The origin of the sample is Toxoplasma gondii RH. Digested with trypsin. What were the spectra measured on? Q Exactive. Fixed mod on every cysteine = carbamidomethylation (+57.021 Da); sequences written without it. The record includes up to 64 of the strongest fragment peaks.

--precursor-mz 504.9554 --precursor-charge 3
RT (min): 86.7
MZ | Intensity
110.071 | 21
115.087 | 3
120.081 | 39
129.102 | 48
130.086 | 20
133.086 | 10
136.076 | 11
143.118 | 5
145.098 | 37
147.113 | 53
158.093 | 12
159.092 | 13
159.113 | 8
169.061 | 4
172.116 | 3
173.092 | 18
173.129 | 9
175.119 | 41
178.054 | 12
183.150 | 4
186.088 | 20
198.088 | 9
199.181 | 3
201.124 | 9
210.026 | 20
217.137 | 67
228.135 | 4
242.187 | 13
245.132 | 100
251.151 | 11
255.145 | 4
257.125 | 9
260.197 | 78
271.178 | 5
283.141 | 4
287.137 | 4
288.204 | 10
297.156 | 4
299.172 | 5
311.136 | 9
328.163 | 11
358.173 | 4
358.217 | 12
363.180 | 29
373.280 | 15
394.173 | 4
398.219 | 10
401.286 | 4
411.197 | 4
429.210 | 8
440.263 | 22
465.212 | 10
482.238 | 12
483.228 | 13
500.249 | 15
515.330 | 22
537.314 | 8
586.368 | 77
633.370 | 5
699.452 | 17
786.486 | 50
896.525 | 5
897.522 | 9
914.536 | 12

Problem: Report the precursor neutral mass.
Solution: Applying (m/z − 1.00728) × 3 yields 1511.844 Da.

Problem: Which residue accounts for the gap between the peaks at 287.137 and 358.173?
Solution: Between the peaks lies a gap of 71.036, matching alanine (A), for which the residue mass is 71.037.

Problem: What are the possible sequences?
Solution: TANAAAVQSIANILR
Match confidence: very high

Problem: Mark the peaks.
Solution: 145.098 [a2], 158.093 [y1-17], 173.092 [b2], 175.119 [y1], 257.125 [int ANA], 271.178 [y2-17], 287.137 [b3], 288.204 [y2], 299.172 [int AVQ], 328.163 [int ANAA], 358.173 [b4], 401.286 [y3], 411.197 [b5-18], 429.210 [b5], 482.238 [b6-18], 500.249 [b6], 515.330 [y4], 586.368 [y5], 699.452 [y6], 786.486 [y7], 896.525 [y8-18], 897.522 [y8-17], 914.536 [y8]

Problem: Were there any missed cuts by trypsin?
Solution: There are none.

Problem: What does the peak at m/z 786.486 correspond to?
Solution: The annotation at m/z 786.486 is y7, which stands for the last 7 residues (SIANILR), charge 1+.

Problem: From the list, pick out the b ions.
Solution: b2, b3, b4, b5 and b6.

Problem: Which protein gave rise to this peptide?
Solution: T-complex protein 1 subunit alpha (BN1205_025520, B9PHJ9), residues 17 to 31.